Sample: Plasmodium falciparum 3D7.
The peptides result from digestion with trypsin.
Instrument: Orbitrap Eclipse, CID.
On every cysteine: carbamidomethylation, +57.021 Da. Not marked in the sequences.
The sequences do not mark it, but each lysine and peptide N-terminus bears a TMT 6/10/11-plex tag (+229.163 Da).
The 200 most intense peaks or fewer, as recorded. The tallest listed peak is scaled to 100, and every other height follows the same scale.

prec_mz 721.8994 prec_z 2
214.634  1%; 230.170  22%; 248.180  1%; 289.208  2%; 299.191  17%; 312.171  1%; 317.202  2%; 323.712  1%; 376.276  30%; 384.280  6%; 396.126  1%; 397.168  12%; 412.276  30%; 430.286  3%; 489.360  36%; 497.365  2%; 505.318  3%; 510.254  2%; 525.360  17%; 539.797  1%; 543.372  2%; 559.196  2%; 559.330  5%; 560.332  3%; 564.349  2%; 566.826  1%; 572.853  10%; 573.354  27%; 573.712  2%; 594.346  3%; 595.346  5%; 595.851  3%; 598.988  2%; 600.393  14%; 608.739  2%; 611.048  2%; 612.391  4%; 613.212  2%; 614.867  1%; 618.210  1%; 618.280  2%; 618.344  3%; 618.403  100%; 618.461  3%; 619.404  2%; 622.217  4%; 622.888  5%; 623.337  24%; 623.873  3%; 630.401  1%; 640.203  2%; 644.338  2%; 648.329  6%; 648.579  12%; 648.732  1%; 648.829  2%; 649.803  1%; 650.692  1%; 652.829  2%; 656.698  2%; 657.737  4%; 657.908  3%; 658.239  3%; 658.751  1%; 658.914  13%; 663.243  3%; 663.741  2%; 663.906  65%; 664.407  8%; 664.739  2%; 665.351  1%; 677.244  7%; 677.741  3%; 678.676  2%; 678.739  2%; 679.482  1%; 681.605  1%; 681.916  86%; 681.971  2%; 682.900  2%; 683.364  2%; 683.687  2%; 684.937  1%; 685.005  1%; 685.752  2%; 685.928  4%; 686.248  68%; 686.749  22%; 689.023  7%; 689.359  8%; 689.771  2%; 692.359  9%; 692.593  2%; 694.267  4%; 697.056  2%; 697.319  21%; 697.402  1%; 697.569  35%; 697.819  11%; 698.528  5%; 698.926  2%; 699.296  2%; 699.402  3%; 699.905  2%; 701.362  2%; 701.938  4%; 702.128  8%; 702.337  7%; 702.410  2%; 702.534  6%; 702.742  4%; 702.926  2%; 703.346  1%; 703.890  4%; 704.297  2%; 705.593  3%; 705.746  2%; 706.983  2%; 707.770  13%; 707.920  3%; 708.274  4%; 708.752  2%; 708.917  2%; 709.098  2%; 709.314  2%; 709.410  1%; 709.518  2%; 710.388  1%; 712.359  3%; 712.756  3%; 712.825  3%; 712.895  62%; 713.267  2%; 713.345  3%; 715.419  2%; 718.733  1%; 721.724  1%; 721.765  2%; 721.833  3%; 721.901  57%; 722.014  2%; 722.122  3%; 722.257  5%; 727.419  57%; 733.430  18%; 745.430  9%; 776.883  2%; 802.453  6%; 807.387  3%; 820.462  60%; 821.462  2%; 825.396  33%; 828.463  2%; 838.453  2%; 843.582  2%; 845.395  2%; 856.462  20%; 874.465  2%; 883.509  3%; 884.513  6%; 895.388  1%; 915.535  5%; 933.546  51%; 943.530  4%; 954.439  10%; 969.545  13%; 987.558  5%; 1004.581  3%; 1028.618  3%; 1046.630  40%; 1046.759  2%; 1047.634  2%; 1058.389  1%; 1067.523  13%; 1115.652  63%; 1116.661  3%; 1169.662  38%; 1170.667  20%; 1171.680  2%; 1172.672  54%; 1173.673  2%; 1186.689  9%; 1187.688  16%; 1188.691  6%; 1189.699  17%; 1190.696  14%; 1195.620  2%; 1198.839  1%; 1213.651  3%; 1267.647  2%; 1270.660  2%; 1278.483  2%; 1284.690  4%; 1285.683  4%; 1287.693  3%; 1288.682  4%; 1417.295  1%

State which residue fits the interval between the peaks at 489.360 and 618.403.
The separation is 129.043, consistent with glutamate (E) at residue mass 129.043.

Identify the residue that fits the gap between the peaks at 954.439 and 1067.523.
gap=113.084; residue=leucine or isoleucine (L/I); residue mass=113.084

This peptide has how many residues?
A total of 8 residues.

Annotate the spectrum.
  376.28 y1 +K
  489.36 y2 +L
  618.40 y3 +E
  733.43 y4 +D
  820.46 y5 +S
  933.55 y6 +I
  1046.63 y7 +I
  397.17 b1 +S(ph)
  510.25 b2 +I
  623.34 b3 +I
  825.40 b5 +SD
  954.44 b6 +E
  1067.52 b7 +L
  600.39 y3-H2O
  715.42 y4-H2O
  802.45 y5-H2O
  915.54 y6-H2O
  1028.62 y7-H2O
  412.28 b2-H3PO4
  525.36 b3-H3PO4
  612.39 b4-H3PO4
  692.36 b4-H2O
  727.42 b5-H3PO4
  807.39 b5-H2O
  856.46 b6-H3PO4
  969.55 b7-H3PO4
  595.35 a3
  712.90 prec-H2O^2
  721.90 prec^2
  230.17 intact tag
  619.40 y3 13C
  821.46 y5 13C
  1047.63 y7 13C

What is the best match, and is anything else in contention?
S(ph)IISDELK
Conf.: near certain, 99%
Other possibilities: none

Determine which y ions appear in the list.
y1, y2, y3, y4, y5, y6 and y7.

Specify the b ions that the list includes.
b1, b2, b3, b5, b6 and b7.